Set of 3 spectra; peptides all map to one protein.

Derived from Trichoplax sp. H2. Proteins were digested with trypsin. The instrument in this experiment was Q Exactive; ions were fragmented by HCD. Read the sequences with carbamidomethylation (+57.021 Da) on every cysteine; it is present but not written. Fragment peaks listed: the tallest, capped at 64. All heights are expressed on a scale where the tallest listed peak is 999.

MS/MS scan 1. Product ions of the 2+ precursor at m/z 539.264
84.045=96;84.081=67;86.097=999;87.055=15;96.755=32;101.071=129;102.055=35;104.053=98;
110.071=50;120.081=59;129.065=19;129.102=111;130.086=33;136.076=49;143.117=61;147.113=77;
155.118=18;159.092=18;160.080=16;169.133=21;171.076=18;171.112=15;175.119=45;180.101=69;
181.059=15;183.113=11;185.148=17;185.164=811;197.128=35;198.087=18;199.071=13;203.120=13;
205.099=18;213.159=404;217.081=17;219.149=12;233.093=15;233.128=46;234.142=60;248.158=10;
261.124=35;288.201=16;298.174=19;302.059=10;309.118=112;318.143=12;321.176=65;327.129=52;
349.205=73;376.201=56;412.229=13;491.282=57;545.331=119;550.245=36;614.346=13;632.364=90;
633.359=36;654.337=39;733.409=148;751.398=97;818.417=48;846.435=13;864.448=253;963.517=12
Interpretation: [Gln->pyro-Glu]-QSQPYGLSSK, 0.99
Fragment matches:
84.045  a1
84.081  immonium K-17
86.097  immonium L/I
101.071  immonium Q
129.102  y1-18
130.086  y1-17
136.076  immonium Y
147.113  y1
171.076  a2
181.059  b2-18
199.071  b2
234.142  y2
309.118  b3-18
318.143  internal PYG
321.176  y3
327.129  b3
376.201  y7^2
491.282  y5
654.337  y6
751.398  y7
Probably mixed in: IVMTSPVTTK, 2+, precursor 538.80. Ions: b2 213.159, y2 248.158, y3 349.205, y5 545.331, y6 632.364, y7 733.409, y8 864.448, y9 963.517

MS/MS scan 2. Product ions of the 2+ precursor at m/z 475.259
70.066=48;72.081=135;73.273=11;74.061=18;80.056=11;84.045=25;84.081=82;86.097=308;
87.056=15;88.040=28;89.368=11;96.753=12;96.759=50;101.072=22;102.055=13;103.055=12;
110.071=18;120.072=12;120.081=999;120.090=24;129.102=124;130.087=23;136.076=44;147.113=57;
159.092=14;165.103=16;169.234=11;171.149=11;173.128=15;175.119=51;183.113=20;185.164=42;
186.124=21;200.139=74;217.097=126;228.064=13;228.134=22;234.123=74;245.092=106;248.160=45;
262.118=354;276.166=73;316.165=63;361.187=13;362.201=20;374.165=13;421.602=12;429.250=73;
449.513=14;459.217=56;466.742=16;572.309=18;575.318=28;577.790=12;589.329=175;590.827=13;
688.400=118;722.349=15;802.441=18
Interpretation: FNVINNTK, 0.99
Fragment matches:
72.081  immonium V
74.061  immonium T
84.081  immonium K-17
86.097  immonium L/I
87.056  immonium N
120.081  immonium F
129.102  y1-18
130.087  y1-17
147.113  y1
200.139  internal IN-28
228.134  internal IN
234.123  a2
245.092  b2-17
248.160  y2
262.118  b2
361.187  b3
362.201  y3
459.217  y4-17
466.742  prec-17^2
572.309  y5-17
589.329  y5
688.400  y6
802.441  y7

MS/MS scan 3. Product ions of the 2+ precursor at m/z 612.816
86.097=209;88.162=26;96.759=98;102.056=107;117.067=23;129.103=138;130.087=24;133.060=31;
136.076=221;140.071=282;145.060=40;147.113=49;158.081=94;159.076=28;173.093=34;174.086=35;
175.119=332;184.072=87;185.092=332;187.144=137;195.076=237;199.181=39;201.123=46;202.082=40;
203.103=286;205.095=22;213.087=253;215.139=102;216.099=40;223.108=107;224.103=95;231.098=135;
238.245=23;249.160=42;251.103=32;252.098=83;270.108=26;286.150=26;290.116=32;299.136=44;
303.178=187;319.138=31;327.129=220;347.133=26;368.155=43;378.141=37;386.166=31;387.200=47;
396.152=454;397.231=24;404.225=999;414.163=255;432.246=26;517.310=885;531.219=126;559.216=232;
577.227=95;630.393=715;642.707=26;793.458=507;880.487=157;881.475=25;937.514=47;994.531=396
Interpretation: ETGGSYLITQR, 0.99
Fragment matches:
86.097  immonium L/I
102.056  a1
117.067  internal GS-28
136.076  immonium Y
145.060  internal GS
159.076  internal TG
175.119  y1
184.072  internal GGS-18
187.144  internal IT-28
202.082  internal GGS
203.103  a2
213.087  b2-18
215.139  internal IT
216.099  internal TGG
223.108  internal SY-28
231.098  b2
251.103  internal SY
270.108  b3-18
286.150  y2-17
303.178  y2
327.129  b4-18
387.200  y3-17
397.231  y6^2
404.225  y3
414.163  b5-18
517.310  y4
577.227  b6-18
630.393  y5
793.458  y6
880.487  y7
937.514  y8
994.531  y9

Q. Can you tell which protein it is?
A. Dyp-type peroxidase (TRIADDRAFT_20245, B3RLX2, Trichoplax adhaerens).

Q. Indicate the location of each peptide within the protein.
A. ETGGSYLITQR (161-171), FNVINNTK (176-183), QSQPYGLSSK (230-239).

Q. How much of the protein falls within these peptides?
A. Sequence coverage is 10% (29 of 298 residues).